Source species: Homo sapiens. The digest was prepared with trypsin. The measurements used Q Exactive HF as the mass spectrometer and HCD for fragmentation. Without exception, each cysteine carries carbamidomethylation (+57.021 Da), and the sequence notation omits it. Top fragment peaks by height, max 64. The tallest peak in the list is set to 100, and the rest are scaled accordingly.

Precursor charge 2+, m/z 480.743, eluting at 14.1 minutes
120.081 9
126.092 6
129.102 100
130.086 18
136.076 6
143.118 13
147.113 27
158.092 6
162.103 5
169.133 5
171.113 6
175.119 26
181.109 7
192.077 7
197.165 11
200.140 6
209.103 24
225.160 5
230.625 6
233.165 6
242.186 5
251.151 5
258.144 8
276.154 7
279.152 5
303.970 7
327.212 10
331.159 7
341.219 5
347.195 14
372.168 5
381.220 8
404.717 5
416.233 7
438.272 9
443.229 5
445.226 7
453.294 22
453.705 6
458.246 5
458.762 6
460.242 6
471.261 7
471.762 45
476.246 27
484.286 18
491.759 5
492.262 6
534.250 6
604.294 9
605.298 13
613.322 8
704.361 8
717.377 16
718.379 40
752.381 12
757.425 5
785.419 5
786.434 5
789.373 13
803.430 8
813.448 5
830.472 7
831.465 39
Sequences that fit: {"AHYIEAEK": 0.99}
Theoretical neutral mass: 959.4712 Da | Share of listed intensity explained: 30% | Residues the ladder does not order: I4-E5
Matched peaks: y_1-H2O+ (129.102), y_1+ (147.113), b_2+ (209.103), y_1-NH3+ (130.086), y_3+ (347.195), y_6+ (752.381), y_2-H2O+ (258.144), y_7++ (445.226), y_2+ (276.154), a_2+ (181.109), imm. Y (136.076), b_3+ (372.168)
Apparently also in the isolation window: RVLDETAR (2+, m/z 480.27): y_1+ (175.119), y_4+ (476.246), b_4+ (484.286), y_6+ (704.361), b_7+ (785.419), y_7+ (803.430)